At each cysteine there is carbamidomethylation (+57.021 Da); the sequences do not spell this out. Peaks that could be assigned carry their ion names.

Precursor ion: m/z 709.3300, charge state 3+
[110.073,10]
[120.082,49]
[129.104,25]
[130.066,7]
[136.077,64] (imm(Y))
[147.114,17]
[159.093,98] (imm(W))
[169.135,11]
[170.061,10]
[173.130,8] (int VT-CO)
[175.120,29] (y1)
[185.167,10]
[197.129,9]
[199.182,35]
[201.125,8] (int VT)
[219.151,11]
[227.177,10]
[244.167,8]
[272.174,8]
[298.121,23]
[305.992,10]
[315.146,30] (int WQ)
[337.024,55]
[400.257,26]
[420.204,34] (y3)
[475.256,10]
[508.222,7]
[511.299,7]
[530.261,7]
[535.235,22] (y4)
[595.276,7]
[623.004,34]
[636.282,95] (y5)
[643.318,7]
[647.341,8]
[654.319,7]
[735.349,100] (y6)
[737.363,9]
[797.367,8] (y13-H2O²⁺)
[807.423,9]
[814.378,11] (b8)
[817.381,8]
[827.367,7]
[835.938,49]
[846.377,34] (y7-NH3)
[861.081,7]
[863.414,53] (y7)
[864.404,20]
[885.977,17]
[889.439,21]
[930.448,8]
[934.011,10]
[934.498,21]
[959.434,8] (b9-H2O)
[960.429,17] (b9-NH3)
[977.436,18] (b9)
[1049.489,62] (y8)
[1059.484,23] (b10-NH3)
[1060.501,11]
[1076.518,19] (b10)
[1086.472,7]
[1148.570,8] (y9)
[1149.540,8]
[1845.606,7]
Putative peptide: QIANSQDGYVWQVTDMNR picked at isotope +1 0.90
Modifications: none
Elemental formula: C90H137N27O31S
Matched intensity: 54%
Cleavages seen: 9 of 17
Protein match: RNA-binding protein RO60 (RO60, P10155)
Measured neutral mass: 2124.968 Da (M+1 peak)
Stretches of unproven order: Q1-G8, M16-N17

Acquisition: The analysed material came from Homo sapiens. Digestion was done with trypsin. The experiment used HCD for fragmentation.